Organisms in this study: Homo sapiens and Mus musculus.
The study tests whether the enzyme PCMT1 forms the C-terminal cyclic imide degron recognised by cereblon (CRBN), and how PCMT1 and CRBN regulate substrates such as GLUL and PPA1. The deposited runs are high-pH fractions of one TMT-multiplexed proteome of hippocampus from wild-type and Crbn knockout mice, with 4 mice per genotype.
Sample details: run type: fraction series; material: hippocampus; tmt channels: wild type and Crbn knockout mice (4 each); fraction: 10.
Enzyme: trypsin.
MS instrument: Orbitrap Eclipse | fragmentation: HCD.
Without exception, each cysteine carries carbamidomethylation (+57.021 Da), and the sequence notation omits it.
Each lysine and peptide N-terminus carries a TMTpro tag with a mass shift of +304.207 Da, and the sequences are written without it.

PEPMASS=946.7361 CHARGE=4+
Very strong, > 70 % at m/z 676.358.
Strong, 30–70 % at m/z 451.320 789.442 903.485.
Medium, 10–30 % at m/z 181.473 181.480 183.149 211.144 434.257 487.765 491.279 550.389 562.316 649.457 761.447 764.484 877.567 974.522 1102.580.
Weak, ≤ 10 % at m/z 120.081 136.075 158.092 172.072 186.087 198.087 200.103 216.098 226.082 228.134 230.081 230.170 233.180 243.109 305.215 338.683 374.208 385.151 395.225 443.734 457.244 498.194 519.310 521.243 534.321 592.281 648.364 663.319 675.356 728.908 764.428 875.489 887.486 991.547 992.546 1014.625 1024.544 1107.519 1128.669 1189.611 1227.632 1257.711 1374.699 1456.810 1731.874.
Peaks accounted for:
y1 451.320
y2 550.389
y3 649.457
y4 764.484
y5 877.567
y6 1014.625
y7 1128.669
y8 1257.711
y10 1456.810
y10 2+ 728.908
y11 2+ 764.428
y15 2+ 1024.544
b1 434.257
b2 491.279
b3 562.316
b4 676.358
b5 789.442
b6 903.485
b7 974.522
b8 1102.580
b9 1189.611
y15-CH4SO 2+ 992.546
a3 534.321
a4 648.364
a5 761.447
a6 875.489
internal AN-CO 158.092
internal NG 172.072
internal PL-CO 183.149
internal AN 186.087
internal QS-H2O 198.087
internal AQ 200.103
internal PL 211.144
internal QS 216.098
internal NI 228.134
internal QN 243.109
internal PLY 374.208
internal PLYM(ox) 521.243
internal PLYM(ox)A 592.281
internal PLYM(ox)AA 663.319
imm. F 120.081
imm. Y 136.075
tag ion 305.215
Best hit: EGANINAQSQNGFTPLYM(ox)AAQENHIDVVK
Conf.: very high, 99%
PTMs: oxidation on M18 | Chemical formula: C152[13C]14H261N41[15N]4O53S | Precursor mass error: -0.8 ppm | Bond coverage: 20 of 28 | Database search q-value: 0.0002 | Neutral mass: 3782.915 Da